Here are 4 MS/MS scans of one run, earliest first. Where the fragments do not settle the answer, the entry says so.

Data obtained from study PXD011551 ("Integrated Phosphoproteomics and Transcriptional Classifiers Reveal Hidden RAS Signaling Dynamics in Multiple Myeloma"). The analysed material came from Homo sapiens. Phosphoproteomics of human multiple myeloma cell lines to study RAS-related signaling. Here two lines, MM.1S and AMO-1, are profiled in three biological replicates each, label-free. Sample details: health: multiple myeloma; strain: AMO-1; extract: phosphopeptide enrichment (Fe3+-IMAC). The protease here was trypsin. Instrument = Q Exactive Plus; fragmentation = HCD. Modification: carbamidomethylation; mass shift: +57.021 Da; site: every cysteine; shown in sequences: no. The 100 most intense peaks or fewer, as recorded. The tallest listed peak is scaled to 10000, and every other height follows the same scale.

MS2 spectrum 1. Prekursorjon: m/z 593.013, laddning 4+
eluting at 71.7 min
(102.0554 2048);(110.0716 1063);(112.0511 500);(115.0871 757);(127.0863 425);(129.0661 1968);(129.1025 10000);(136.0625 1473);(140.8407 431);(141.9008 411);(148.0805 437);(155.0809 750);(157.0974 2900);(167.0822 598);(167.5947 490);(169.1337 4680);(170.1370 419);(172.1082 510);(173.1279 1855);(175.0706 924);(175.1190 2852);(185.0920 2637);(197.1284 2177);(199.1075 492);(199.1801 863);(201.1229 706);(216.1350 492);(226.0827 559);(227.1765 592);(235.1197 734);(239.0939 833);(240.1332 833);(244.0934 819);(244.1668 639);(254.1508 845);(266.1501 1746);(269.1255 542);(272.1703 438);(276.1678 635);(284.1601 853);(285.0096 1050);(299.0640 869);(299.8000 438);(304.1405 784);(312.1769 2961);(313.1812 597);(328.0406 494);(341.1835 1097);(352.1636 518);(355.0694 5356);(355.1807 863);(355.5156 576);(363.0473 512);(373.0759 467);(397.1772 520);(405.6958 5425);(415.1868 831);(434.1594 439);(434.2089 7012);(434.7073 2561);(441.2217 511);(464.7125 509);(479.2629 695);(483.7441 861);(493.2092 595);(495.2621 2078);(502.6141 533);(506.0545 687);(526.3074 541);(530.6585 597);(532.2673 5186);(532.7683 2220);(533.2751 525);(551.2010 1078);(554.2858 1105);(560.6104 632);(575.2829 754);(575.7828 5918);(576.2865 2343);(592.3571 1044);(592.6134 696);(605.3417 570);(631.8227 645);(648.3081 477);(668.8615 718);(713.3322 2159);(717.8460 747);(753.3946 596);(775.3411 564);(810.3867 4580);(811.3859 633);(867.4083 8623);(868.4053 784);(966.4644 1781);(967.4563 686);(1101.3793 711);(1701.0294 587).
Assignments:
- Imm-E, 102.0554
- Imm-H, 110.0716
- int(PG-CO), 127.0863
- int(VG-CO), 129.1025
- y2-NH3²⁺, 148.0805
- int(PG), 155.0809
- int(VG), 157.0974
- int(SP-H2O), 167.0822
- int(PV-CO), 169.1337
- int(PV-CO)+i, 170.1370
- int(TV-CO), 173.1279
- b2, 175.0706
- y1, 175.1190
- int(SP), 185.0920
- int(PV), 197.1284
- int(TV), 201.1229
- int(PH), 235.1197
- b3-H3PO4, 244.0934
- int(PVG), 254.1508
- int(VSP-H2O), 266.1501
- int(PGN), 269.1255
- int(VSP), 284.1601
- y2, 312.1769
- y2+i, 313.1812
- int(SPVG), 341.1835
- y10³⁺, 355.1807
- y10³⁺+i, 355.5156
- y7-NH3²⁺, 397.1772
- y7²⁺, 405.6958
- y8²⁺, 434.2089
- y8²⁺+i, 434.7073
- y3, 441.2217
- y9²⁺, 483.7441
- y10²⁺, 532.2673
- y10²⁺+i, 532.7683
- y10²⁺+2i, 533.2751
- b11-H2O²⁺, 551.2010
- y11²⁺, 575.7828
- y11²⁺+i, 576.2865
- y6, 713.3322
- y7, 810.3867
- y7+i, 811.3859
- y8, 867.4083
- y8+i, 868.4053
- y9, 966.4644
Ranking:
1. SSS[+79.9663]PHSSPGNTVSPVGPGSQEHR with an M+1 precursor (45%)
2. SSSPHSS[+79.9663]PGNTVSPVGPGSQEHR with an M+1 precursor (35%)
3. SSSPHS[+79.9663]SPGNTVSPVGPGSQEHR with an M+1 precursor (5%)
4. none of these (15%)
Protein match: PR domain zinc finger protein 1 (PRDM1, O75626) | Location: 349-371

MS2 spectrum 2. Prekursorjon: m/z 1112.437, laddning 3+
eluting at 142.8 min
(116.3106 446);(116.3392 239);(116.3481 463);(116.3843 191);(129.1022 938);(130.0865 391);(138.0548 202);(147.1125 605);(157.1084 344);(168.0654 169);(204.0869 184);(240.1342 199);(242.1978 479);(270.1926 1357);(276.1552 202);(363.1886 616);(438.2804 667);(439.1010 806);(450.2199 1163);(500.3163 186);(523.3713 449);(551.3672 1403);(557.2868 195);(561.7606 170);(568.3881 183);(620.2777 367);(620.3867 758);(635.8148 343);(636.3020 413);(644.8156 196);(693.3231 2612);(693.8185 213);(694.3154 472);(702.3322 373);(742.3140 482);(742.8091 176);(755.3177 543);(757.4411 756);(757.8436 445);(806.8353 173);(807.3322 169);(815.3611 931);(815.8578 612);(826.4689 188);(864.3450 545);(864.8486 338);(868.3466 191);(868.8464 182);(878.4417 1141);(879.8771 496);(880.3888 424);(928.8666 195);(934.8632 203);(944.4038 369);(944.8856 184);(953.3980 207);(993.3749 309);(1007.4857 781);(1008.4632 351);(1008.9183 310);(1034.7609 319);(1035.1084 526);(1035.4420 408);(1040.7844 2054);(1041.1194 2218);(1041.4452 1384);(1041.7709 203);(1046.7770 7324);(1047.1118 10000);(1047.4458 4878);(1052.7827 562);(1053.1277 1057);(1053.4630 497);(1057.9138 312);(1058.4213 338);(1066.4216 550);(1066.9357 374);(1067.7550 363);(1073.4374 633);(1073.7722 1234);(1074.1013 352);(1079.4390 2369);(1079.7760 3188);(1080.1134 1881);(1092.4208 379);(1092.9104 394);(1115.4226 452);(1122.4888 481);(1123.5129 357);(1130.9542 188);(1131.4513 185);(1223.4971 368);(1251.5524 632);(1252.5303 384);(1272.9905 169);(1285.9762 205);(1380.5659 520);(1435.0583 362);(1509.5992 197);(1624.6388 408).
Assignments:
- y1-H2O, 129.1022
- y1-NH3, 130.0865
- y1, 147.1125
- a2, 242.1978
- b2, 270.1926
- y2, 276.1552
- y3, 363.1886
- b4, 438.2804
- y4, 450.2199
- a5, 523.3713
- b5, 551.3672
- y10²⁺, 561.7606
- b11-H3PO4²⁺, 620.2777
- b6-H3PO4, 620.3867
- y5, 636.3020
- y6, 693.3231
- b13-H3PO4²⁺, 742.3140
- b13-H3PO4²⁺+i, 742.8091
- y13²⁺, 755.3177
- b7-H3PO4, 757.4411
- b14-H3PO4²⁺, 806.8353
- b14-H3PO4²⁺+i, 807.3322
- b15-H3PO4²⁺, 864.3450
- b15-H3PO4²⁺+i, 864.8486
- y15-H2O²⁺, 868.3466
- y15-H2O²⁺+i, 868.8464
- y8, 878.4417
- b16-H3PO4²⁺, 928.8666
- y16²⁺, 934.8632
- b17-H3PO4²⁺, 993.3749
- y9, 1007.4857
- b18-H3PO4²⁺, 1057.9138
- b18-H3PO4²⁺+i, 1058.4213
- parent-H3PO4³⁺, 1079.4390
- parent-H3PO4³⁺+i, 1079.7760
- parent-H3PO4³⁺+2i, 1080.1134
- y19²⁺, 1092.4208
- b19-H3PO4²⁺, 1115.4226
- y10, 1122.4888
- y11, 1251.5524
- y12, 1380.5659
- y14, 1624.6388
Ranking:
1. RLPALS[+79.9663]HS[+79.9663]EGEEDEDEEEDEGKGWSSEK with an M+1 precursor (99%)
Mods: phosphorylation on S6 and phosphorylation on S8 | Bonds covered: 18 of 27 | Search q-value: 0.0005 | Protein match: Peregrin (BRPF1, P55201) | Location: 455-482

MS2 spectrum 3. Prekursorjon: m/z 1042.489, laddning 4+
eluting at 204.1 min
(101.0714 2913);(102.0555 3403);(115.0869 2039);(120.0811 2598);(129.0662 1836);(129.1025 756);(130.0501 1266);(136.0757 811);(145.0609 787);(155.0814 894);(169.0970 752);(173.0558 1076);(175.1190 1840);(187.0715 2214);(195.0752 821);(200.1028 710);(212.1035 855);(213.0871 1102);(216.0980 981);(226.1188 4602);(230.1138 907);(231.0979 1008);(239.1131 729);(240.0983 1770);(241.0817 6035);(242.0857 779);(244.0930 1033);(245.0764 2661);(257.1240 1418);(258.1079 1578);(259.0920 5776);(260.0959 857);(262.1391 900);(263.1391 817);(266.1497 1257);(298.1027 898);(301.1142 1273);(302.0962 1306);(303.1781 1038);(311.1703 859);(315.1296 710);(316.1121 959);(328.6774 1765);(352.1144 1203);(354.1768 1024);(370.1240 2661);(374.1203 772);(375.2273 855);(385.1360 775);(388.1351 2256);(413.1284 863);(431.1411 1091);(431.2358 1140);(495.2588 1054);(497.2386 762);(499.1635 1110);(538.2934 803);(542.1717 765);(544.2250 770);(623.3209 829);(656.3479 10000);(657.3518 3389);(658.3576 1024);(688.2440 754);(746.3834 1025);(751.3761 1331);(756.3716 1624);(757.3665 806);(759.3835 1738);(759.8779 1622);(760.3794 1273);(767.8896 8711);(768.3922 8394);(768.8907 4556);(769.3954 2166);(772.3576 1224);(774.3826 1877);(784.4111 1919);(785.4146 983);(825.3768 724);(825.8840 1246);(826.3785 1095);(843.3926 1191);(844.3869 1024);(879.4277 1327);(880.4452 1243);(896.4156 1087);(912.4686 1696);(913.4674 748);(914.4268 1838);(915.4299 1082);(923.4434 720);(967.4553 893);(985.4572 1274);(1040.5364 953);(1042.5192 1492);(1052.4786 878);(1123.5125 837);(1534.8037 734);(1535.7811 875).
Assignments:
- Imm-Q, 101.0714
- Imm-E, 102.0555
- Imm-F, 120.0811
- y1-H2O, 129.1025
- Imm-Y, 136.0757
- y2, 262.1391
- y3, 375.2273
- y4, 538.2934
- a7, 746.3834
- b7-H2O, 756.3716
- b7, 774.3826
- y15²⁺, 825.8840
- y15²⁺+i, 826.3785
- y7, 923.4434
- y8, 1052.4786
- y9, 1123.5125
Ranking:
1. TPQNFSVPS[+79.9663]PGPLNTPVNPSSVMSPAGSSQAEEQQYLDK with an M+1 precursor (35%)
2. TPQNFSVPSPGPLNT[+79.9663]PVNPSSVMSPAGSSQAEEQQYLDK with an M+1 precursor (25%)
3. TPQNFSVPSPGPLNTPVNPSSVMS[+79.9663]PAGSSQAEEQQYLDK with an M+1 precursor (10%)
4. none of these (30%)

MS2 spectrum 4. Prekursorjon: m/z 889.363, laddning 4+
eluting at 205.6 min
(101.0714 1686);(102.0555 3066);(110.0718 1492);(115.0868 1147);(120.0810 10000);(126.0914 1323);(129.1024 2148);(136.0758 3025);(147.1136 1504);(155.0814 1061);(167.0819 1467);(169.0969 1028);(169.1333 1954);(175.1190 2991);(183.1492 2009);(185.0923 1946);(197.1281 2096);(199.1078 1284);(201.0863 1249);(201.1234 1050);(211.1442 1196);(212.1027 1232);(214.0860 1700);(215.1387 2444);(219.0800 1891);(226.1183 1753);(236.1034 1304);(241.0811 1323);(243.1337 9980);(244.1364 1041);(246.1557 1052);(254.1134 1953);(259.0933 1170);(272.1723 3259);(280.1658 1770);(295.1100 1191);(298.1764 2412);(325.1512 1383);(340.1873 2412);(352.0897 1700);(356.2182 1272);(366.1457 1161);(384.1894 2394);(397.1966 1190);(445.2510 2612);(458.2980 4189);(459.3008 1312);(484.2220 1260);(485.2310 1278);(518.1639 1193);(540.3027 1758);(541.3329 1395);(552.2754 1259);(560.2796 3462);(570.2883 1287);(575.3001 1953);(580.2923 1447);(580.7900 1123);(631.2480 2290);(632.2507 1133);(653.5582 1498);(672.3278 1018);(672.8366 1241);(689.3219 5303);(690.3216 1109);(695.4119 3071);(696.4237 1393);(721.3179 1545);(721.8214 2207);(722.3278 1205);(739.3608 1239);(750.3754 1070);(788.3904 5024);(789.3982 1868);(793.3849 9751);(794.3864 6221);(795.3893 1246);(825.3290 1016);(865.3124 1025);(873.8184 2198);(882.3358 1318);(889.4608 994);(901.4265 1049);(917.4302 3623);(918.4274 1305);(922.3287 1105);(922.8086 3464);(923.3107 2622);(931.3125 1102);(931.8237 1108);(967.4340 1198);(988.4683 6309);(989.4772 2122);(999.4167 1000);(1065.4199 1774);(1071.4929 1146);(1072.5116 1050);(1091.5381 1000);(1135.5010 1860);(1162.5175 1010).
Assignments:
- a1, 101.0714
- Imm-E, 102.0555
- Imm-H, 110.0718
- Imm-F, 120.0810
- y1, 175.1190
- y2, 246.1557
- int(PLE), 340.1873
- int(AFM[+15.9949]), 366.1457
- y4, 445.2510
- y5, 560.2796
- b16³⁺, 653.5582
- y6, 689.3219
- y6+i, 690.3216
- b6-NH3, 739.3608
- y7, 788.3904
- y7+i, 789.3982
- b15-H3PO4²⁺, 882.3358
- y8, 917.4302
- y8+i, 918.4274
- b15-NH3²⁺, 922.8086
- b15-NH3²⁺+i, 923.3107
- b15²⁺, 931.3125
- y9, 988.4683
- y9+i, 989.4772
- y10, 1135.5010
Ranking:
1. QQFHSKPVDS[+79.9663]DS[+79.9663]DDDPLEAFM[+15.9949]AEVEDQAAR with an M+1 precursor (40%)
2. QQFHS[+79.9663]KPVDS[+79.9663]DSDDDPLEAFM[+15.9949]AEVEDQAAR with an M+1 precursor (30%)
3. QQFHS[+79.9663]KPVDSDS[+79.9663]DDDPLEAFM[+15.9949]AEVEDQAAR with an M+1 precursor (20%)
Protein match: ATP-dependent RNA helicase DDX42 (DDX42, Q86XP3) | Location: 100-129